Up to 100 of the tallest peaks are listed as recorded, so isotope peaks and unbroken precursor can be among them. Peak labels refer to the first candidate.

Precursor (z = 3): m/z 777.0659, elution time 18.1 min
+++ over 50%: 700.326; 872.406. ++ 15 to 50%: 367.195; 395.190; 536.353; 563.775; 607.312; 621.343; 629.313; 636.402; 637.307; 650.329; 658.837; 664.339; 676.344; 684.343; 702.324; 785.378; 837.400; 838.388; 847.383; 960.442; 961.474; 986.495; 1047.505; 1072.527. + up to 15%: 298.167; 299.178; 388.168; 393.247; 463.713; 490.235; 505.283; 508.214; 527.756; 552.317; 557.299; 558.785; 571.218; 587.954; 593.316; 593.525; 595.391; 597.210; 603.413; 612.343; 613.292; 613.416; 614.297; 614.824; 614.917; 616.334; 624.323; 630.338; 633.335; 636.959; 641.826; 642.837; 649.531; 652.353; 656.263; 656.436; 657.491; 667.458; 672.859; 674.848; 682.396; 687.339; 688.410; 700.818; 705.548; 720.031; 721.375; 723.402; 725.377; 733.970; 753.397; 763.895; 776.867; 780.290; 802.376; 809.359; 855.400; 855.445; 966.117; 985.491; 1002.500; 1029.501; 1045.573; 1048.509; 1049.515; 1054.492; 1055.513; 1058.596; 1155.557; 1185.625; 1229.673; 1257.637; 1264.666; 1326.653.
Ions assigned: 395.190 -> y3 +M[+15.9949]TK, 613.292 -> y5 +FA, 684.343 -> y6 +A, 785.378 -> y7 +T, 872.406 -> y8 +S, 985.491 -> y9 +I, 1072.527 -> y10 +S, 1185.625 -> y11 +L, 593.316 -> y11^2, 641.826 -> y12^2 +P, 986.495 -> y18^2, 700.326 -> b6, 847.383 -> b7 +F, 1047.505 -> b9 +LS, 1257.637 -> b11 +PL, 629.313 -> b11^2, 855.400 -> y8-17, 1055.513 -> y10-17, 527.756 -> y10-18^2, 1264.666 -> y12-18, 633.335 -> y12-17^2, 676.344 -> y13-18^2, 1029.501 -> b9-18, 563.775 -> b10-18^2, 1326.653 -> b12-18, 664.339 -> b12-17^2, 763.895 -> b14-18^2, 1048.509 -> b9+i, 1049.515 -> b9+2i
Leading candidate: KDNDNIFLSPLSISTAFAM[+15.9949]TK (prob. 99%)
PTMs: oxidation on M19 | Precursor error: +3.7 ppm | Cleavages seen: 12 of 20 | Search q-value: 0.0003 | Precursor neutral mass: 2328.176 Da

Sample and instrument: For digestion, trypsin was used.